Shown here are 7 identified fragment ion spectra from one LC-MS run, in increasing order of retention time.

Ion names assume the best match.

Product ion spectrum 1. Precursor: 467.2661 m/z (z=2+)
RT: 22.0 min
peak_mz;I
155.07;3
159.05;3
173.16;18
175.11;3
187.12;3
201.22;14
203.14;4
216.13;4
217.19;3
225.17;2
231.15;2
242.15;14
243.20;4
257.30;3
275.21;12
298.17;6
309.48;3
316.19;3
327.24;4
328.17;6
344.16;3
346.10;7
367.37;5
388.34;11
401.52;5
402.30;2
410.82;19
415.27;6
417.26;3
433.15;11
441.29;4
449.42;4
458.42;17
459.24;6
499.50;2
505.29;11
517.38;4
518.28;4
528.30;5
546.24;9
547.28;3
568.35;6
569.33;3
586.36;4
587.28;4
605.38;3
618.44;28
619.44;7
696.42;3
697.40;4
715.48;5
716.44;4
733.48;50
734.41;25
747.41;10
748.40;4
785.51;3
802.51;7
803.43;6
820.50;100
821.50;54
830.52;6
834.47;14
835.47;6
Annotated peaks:
y_2	275.21
y_3	388.34
y_4	517.38
y_5	618.44
y_6	733.48
y_7	820.50
y_7^2	410.82
b_2	201.22
b_3	316.19
b_4	417.26
b_5	546.24
y_2-H2O	257.30
y_6-H2O	715.48
y_7-H2O	802.51
b_3-H2O	298.17
b_5-H2O	528.30
a_2	173.16
precursor-H2O^2	458.42
b_5+i	547.28
y_5+i	619.44
y_6+i	734.41
y_7+i	821.50
Candidate: LSDTEIKK
Assignment confidence: 0.99
Also possible: none in contention

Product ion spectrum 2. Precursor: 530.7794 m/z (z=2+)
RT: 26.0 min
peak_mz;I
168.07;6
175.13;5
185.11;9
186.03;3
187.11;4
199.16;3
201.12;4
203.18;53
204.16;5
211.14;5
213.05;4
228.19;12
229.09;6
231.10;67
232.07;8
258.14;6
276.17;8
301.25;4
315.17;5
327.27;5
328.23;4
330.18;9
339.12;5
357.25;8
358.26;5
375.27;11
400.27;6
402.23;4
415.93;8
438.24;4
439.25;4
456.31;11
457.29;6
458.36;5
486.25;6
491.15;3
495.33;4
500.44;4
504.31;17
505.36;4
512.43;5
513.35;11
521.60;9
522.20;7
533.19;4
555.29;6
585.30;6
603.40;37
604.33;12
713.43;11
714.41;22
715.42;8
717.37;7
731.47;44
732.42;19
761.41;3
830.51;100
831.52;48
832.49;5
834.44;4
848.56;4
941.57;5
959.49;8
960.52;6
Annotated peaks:
y_2	276.17
y_3	375.27
y_4	504.31
y_5	603.40
y_6	731.47
y_7	830.51
y_8	959.49
b_2	231.10
b_3	330.18
y_2-H2O	258.14
y_4-H2O	486.25
y_5-H2O	585.30
y_6-H2O	713.43
y_6-NH3	714.41
y_8-H2O	941.57
b_2-H2O	213.05
a_2	203.18
precursor-H2O^2	521.60
y_4+i	505.36
y_5+i	604.33
y_6-NH3+i	715.42
y_6+i	732.42
y_7+i	831.52
Candidate: TEVQVEVEK
Assignment confidence: 0.99
Also possible: none in contention

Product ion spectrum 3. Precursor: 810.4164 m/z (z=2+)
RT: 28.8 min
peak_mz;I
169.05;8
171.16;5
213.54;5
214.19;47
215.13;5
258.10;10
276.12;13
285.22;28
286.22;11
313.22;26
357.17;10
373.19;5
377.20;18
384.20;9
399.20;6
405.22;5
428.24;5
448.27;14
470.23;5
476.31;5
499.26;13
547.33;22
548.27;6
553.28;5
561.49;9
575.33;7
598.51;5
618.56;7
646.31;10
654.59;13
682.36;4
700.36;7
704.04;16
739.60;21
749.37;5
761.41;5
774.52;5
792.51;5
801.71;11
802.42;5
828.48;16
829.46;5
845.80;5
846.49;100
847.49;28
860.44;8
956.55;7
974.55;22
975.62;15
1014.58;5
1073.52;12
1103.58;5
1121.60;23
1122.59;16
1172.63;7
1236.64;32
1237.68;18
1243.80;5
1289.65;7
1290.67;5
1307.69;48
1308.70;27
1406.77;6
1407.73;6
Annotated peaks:
y_2	276.12
y_3	377.20
y_4	448.27
y_5	547.33
y_7	749.37
y_8	846.49
y_9	974.55
y_10	1121.60
y_10^2	561.49
y_11	1236.64
y_12	1307.69
y_12^2	654.59
y_13	1406.77
y_13^2	704.04
y_14^2	739.60
b_3	214.19
b_4	313.22
b_5	384.20
b_6	499.26
b_7	646.31
b_8	774.52
b_11	1073.52
b_12	1172.63
b_13	1243.80
y_2-H2O	258.10
y_8-H2O	828.48
y_9-H2O	956.55
y_10-H2O	1103.58
y_12-H2O	1289.65
a_4	285.22
precursor-H2O^2	801.71
y_5+i	548.27
y_8+i	847.49
y_9+i	975.62
y_10+i	1122.59
y_11+i	1237.68
y_12+i	1308.70
y_13+i	1407.73
Candidate: AAAVADFKPSDVATEK
Assignment confidence: 0.99
Also possible: none in contention

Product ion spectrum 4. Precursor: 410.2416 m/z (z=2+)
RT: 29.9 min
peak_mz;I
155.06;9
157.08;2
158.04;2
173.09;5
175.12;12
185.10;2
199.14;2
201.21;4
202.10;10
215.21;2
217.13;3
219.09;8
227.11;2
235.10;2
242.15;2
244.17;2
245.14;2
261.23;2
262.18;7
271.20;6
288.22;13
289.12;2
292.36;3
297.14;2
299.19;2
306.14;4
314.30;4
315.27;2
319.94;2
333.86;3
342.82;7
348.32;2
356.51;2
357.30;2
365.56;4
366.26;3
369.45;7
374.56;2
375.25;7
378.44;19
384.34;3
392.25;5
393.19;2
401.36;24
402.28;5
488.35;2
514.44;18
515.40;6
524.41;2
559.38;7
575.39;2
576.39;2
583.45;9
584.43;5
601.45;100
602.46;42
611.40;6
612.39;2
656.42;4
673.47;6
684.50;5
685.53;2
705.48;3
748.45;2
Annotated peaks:
y_1	175.12
y_2	288.22
y_3	401.36
y_4	514.44
y_5	601.45
y_6	748.45
b_2	219.09
b_3	306.14
y_2-NH3	271.20
y_5-H2O	583.45
b_2-NH3	202.10
y_3+i	402.28
y_4+i	515.40
y_5+i	602.46
Candidate: AM[Oxidation]SLILR
Assignment confidence: 0.99
Also possible: none in contention

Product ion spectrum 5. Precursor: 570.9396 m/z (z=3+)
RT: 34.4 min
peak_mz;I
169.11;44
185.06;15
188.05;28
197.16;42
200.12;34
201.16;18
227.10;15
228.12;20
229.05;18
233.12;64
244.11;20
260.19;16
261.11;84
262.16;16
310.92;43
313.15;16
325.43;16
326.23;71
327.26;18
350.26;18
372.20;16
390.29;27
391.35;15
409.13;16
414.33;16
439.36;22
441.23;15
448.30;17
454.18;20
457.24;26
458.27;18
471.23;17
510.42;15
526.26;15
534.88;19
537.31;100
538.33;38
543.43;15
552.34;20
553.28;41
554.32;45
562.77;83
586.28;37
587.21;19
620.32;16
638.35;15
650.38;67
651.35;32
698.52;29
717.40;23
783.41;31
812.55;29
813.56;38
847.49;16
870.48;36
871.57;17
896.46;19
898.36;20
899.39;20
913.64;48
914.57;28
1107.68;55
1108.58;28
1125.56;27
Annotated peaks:
y_3	390.29
y_4	537.31
y_5	650.38
y_6	813.56
y_7	870.48
y_10	1125.56
b_4	457.24
b_5	586.28
b_9	898.36
y_3-H2O	372.20
a_2	233.12
y_2-NH3 or b_2-NH3	244.11
b_2 or y_2	261.11
y_4+i	538.33
b_5+i	587.21
y_5+i	651.35
y_7+i	871.57
Candidate: MEPVEPGTGYIFENK
Assignment confidence: 0.99
Also possible: none in contention

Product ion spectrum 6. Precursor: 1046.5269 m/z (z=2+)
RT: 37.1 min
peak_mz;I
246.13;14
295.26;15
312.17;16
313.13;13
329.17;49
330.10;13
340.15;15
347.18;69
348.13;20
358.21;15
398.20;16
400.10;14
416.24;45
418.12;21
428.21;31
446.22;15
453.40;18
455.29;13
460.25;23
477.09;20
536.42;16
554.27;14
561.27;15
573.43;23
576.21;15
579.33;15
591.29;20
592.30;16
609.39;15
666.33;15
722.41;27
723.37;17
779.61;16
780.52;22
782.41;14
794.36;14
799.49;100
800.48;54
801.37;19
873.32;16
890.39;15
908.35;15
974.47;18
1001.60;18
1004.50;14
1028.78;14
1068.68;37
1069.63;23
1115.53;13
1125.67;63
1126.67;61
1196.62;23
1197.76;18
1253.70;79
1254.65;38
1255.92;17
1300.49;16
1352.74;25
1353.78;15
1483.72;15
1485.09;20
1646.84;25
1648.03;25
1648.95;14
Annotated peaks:
y_4	460.25
y_5	573.43
y_7	799.49
y_10	1068.68
y_11	1125.67
y_12	1196.62
y_13	1253.70
y_14	1352.74
y_15	1483.72
y_16	1646.84
b_4	446.22
b_5	609.39
y_7-NH3	782.41
b_3-H2O	329.17
b_4-H2O	428.21
b_5-H2O	591.29
b_6-H2O	722.41
a_4	418.12
b_2 or y_2	246.13
b_3 or y_3	347.18
y_7+i	800.48
y_10+i	1069.63
y_12+i	1197.76
y_13+i	1254.65
y_14+i	1353.78
y_16+i	1648.03
Candidate: MNTVYMVGAGPGDPELITVK
Assignment confidence: 0.95
Also possible: MNTVYMVGAGPGDPELTIVK (prob. 0.05)
The peaks leave doubt about the order of one residue pair.

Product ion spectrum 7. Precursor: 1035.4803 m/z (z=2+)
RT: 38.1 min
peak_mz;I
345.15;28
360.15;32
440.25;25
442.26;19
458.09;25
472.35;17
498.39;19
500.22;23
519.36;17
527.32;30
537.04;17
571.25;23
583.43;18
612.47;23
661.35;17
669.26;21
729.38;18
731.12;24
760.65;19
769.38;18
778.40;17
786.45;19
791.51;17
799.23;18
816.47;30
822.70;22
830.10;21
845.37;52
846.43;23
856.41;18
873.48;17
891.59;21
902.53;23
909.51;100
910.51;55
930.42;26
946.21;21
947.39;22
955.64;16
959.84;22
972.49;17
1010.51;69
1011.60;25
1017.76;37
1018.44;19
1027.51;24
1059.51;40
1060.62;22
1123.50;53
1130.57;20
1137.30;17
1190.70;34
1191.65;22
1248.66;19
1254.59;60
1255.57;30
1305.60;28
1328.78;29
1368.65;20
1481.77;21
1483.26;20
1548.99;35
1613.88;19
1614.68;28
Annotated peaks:
y_8	909.51
y_9	1010.51
y_10	1123.50
y_11	1254.59
y_13	1481.77
b_4	345.15
b_8	816.47
b_9	947.39
b_5-H2O	440.25
b_6-H2O	571.25
b_9-NH3	930.42
y_8+i	910.51
y_9+i	1011.60
y_11+i	1255.57
Candidate: SEAGLMNLMLTPSM[Oxidation]NTSEK
Assignment confidence: 0.90
Also possible: none in contention

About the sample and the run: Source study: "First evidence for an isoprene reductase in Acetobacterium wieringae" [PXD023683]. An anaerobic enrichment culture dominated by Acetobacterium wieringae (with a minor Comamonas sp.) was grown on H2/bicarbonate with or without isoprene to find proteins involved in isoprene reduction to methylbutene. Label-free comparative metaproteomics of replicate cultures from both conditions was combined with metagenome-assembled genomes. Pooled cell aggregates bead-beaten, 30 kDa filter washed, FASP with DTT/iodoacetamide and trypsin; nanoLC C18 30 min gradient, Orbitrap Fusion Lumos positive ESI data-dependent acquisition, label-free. Experimental condition: organism: enrichment culture (Acetobacterium wieringae and Comamonas sp.); material: cells; medium: H2/bicarbonate minimal medium; treatment: no isoprene; time: 10 days. For digestion, trypsin was used. MS instrument: Orbitrap Fusion Lumos | fragmentation: HCD. Low-resolution MS/MS; allow 0.5 m/z on fragment masses.